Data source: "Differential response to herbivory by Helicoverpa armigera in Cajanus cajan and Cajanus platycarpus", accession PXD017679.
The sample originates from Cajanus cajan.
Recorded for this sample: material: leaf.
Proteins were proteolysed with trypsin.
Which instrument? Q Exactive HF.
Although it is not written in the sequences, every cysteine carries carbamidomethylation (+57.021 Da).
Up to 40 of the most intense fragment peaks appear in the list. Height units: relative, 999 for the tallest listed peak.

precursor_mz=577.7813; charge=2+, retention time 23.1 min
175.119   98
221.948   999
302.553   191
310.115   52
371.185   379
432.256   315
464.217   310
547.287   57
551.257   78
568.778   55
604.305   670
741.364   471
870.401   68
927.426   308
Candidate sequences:
  GGLGEHGDAVSR: 99%
Molecular formula: C46H75N17O18
Monoisotopic mass: 1153.5476 Da
Precursor mass error: +0.4 ppm
Cleavages seen: 7 of 11
Protein: DnaJ isogeny subfamily C member 13 (KK1_001884, A0A151SLN6)
Protein's organism: Cajanus cajan
Precursor neutral mass: 1153.548 Da
Order not fixed by the main ion series: G1-L3, A9-S11
Matched peaks: 175.119 y1+, 310.115 internal-HGD, 371.185 y7++, 432.256 y4+, 464.217 y9++, 547.287 y5+, 551.257 b6+, 568.778 parent-H2O++, 604.305 y6+, 741.364 y7+, 870.401 y8+, 927.426 y9+